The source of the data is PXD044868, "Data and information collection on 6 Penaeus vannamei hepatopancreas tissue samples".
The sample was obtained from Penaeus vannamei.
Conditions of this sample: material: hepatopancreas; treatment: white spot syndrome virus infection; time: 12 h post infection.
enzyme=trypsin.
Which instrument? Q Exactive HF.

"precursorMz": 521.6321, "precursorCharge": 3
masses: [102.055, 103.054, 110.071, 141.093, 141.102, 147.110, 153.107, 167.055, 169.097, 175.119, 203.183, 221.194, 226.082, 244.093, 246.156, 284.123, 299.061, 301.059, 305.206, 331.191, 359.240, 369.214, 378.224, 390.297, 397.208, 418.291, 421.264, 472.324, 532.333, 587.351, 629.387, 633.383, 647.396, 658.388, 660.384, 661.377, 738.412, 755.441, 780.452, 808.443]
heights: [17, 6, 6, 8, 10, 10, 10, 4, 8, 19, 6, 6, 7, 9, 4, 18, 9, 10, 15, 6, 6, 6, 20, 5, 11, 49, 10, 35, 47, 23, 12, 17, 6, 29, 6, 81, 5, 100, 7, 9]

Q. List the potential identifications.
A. (+304.21)-LNEFPADLLAR (confident)

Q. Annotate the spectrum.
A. {"E immonium": 102.055, "internal PA-CO": 141.102, "internal PA": 169.097, "y1": 175.119, "internal NE-H2O": 226.082, "internal NE": 244.093, "y2": 246.156, "internal PAD": 284.123, "y3": 359.240, "y7++": 378.224, "a1": 390.297, "internal PADL": 397.208, "y4": 472.324, "y5": 587.351, "a3": 633.383, "y6": 658.388, "b3": 661.377, "y7-NH3": 738.412, "y7": 755.441, "a4": 780.452, "b4": 808.443}

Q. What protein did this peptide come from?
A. Alpha glucosidase (glu, Q9NFY8), residues 705 to 715.

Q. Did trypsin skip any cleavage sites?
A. Zero missed sites.

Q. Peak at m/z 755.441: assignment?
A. The ion y7 accounts for m/z 755.441: the last 7 residues (PADLLAR), charge 1+.

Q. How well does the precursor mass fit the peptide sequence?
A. We calculate m/z 521.6330, so the error is -1.7 ppm.